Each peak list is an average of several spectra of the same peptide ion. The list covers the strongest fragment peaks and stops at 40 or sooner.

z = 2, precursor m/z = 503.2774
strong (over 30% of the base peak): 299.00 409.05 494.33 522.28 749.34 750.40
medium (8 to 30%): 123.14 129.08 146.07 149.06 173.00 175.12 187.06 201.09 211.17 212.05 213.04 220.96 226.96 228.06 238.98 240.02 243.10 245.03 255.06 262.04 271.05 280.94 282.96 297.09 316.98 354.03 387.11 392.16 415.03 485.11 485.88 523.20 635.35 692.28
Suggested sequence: QQGGLLFSR
Est. probability: 99%
PTMs: none
Molecular formula: C44H72N14O13
Intensity explained: 57%
Backbone bonds with an ion: 7 of 8
Residues whose order the peaks leave open: none
Fragment matches: 175.12 (y1), 238.98 (b2-H2O), 240.02 (b2-NH3), 245.03 (y2-NH3), 262.04 (y2), 297.09 (b3-NH3), 354.03 (b4-NH3), 392.16 (y3-NH3), 409.05 (y3), 494.33 (parent-H2O++), 522.28 (y4), 523.20 (y4 iso1), 635.35 (y5), 692.28 (y6), 749.34 (y7), 750.40 (y7 iso1)

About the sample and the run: Organism of origin: Zea mays. Acquired with HCD fragmentation. Fragments were measured at unit resolution, so match them within 0.5 m/z.